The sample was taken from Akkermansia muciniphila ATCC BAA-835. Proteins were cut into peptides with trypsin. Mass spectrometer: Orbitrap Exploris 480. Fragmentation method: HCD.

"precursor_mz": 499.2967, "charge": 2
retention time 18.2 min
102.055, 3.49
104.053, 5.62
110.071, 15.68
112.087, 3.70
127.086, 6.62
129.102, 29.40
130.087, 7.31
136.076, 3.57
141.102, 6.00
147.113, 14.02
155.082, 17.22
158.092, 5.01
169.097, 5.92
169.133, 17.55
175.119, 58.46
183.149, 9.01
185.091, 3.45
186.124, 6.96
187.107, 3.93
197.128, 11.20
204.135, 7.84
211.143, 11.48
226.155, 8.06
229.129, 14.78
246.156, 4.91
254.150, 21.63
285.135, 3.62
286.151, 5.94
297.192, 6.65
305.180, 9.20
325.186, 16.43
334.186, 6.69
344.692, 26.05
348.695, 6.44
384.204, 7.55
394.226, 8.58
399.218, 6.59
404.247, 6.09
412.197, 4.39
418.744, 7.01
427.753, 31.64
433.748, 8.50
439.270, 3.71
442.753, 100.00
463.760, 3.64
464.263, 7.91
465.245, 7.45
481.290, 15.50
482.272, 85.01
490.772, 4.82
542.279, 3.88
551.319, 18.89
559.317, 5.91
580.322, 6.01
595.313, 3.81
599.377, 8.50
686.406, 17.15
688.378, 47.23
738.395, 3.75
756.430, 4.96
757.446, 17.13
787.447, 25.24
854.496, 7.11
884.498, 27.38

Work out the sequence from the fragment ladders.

Precursor neutral mass is 996.579 Da (m/z 499.2967, charge state 2+).

y ions: C-terminus first, starting mass water plus a proton (19.018):
y1 147.113: +128.095 = K
y2 204.135: +57.022 = G
y3 305.180: +101.045 = T
y4 404.247: +99.067 = V
y5 551.319: +147.072 = F
y6 688.378: +137.059 = H
y7 787.447: +99.069 = V
y8 884.498: +97.051 = P
What remains between the final y ion and the whole peptide (MH+)? 113.09 = L/I

The matched sequence, IPVHFVTGK, has a theoretical mass of 996.576 Da. The ladders do not distinguish L from I.

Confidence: high, 99%
Labelled peaks: 147.11: y1, 204.14: y2, 305.18: y3, 404.25: y4, 551.32: y5, 688.38: y6, 344.69: y6++, 787.45: y7, 394.23: y7++, 884.50: y8, 442.75: y8++, 211.14: b2, 129.10: y1-H2O, 130.09: y1-NH3, 186.12: y2-H2O, 187.11: y2-NH3, 433.75: y8-H2O++, 183.15: a2, 334.19: PVH internal, 384.20: VHF internal, 580.32: PVHFV internal, 110.07: immonium H